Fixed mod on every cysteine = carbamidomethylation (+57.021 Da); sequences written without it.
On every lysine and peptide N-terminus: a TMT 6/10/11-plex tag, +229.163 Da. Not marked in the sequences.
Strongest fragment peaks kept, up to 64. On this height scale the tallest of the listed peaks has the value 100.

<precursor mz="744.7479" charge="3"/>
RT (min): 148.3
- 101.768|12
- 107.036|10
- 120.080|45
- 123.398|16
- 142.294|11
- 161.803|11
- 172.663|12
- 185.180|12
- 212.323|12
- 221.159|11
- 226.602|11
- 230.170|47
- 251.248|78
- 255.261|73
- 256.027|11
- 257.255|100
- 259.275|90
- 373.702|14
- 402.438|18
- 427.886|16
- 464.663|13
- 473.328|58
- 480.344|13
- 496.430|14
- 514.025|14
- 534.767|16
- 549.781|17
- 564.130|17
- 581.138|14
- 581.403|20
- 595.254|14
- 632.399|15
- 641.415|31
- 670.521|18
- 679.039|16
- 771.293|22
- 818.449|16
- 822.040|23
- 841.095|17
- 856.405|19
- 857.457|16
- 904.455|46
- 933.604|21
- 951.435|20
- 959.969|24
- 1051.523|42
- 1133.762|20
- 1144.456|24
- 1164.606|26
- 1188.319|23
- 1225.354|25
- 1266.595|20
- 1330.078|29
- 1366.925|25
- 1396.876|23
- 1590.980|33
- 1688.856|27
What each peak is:
immonium F	120.080
cleaved tag	230.170
y2	473.328
y4	641.415
b7	904.455
b8	1051.523
b9	1164.606
b14	1688.856
Leading candidate: SSLTNDGFLQVEAPAPK - 0.90
PTMs: only the fixed ones
Share of listed intensity explained: 22%
Cleavages seen: 6 of 16
Neutral mass: 2231.222 Da

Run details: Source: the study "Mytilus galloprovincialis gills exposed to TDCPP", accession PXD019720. The material is from Mytilus galloprovincialis. Experimental condition: run type: fraction series; material: gills; mixed conditions: control, solvent control (acetone) and TDCPP 10 µg/L at 7 and 28 days; extract: high pH reversed-phase peptide fraction; fraction: fraction 5. Protease: trypsin. The instrument in this experiment was LTQ Orbitrap Elite.